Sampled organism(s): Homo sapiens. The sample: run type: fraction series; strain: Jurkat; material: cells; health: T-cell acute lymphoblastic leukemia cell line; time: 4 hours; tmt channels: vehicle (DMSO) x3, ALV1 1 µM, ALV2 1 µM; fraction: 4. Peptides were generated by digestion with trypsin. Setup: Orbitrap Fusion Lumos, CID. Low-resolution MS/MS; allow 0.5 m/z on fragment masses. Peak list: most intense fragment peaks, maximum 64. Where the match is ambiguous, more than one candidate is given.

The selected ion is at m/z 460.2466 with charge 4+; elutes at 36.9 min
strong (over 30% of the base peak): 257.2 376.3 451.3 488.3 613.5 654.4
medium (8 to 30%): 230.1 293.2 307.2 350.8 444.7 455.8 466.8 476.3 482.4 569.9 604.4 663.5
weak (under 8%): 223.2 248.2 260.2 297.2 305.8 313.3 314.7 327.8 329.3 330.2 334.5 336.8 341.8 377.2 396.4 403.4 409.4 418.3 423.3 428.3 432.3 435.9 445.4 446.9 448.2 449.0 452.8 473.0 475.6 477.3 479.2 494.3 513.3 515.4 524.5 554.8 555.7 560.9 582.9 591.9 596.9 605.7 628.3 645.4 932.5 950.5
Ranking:
1. (tmt)-VFHSYSPYDHK(tmt) (99%)
Elemental formula: C81[13C]8H126N18[15N]2O22
Mass error: +0.5 ppm
Matched intensity: 60%
Bond coverage: 9 of 10
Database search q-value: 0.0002
Species: Homo sapiens
Measured neutral mass: 1836.957 Da
Order not fixed by the main ion series: P7-Y8
Annotated peaks: 257.2 = y2++, 307.2 = b3++, 329.3 = b1, 350.8 = b4++, 376.3 = y1, 377.2 = y1 isotope, 432.3 = b5++, 444.7 = y5++, 455.8 = precursor-H2O++++, 466.8 = b6-H2O++, 476.3 = b2, 477.3 = b2 isotope, 488.3 = y6++, 513.3 = y2, 569.9 = y7++, 604.4 = y8-H2O++, 613.5 = b3 or y8++, 628.3 = y3, 654.4 = b9-H2O++, 663.5 = b9++, 950.5 = b6